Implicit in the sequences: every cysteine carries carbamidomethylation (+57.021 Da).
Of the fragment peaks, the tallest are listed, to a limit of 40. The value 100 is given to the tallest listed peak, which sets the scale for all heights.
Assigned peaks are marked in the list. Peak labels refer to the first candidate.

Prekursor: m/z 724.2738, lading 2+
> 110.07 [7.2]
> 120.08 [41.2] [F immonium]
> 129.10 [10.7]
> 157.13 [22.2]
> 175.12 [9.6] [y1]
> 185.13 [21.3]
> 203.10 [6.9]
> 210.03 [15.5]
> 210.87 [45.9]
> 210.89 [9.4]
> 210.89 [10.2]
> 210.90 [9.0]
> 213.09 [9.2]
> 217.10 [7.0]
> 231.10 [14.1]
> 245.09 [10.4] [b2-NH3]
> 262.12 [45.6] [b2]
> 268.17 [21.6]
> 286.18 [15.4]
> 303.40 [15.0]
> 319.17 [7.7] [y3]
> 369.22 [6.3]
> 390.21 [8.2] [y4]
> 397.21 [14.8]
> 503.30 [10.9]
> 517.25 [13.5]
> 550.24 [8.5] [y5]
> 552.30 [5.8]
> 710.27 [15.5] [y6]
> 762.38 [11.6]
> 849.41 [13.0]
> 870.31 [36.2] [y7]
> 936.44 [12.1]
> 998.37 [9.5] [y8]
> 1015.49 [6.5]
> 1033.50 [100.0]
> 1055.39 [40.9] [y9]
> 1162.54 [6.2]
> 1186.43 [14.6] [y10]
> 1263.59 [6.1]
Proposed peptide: FNMGQCCCAGSR
Confidence: near certain
Modifications: only the fixed ones | Elemental formula: C54H86N20O19S4 | Calculated mass: 1446.5261 Da | Mass error: +4.8 ppm | Backbone bonds with an ion: 9 of 11 | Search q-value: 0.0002 | Precursor neutral mass: 1446.533 Da | Peptide ends: one end was not made by the enzyme

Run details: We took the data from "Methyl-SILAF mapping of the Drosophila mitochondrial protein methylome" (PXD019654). This one is from Drosophila melanogaster. Proteolysis: trypsin. Fragmentation was carried out by HCD.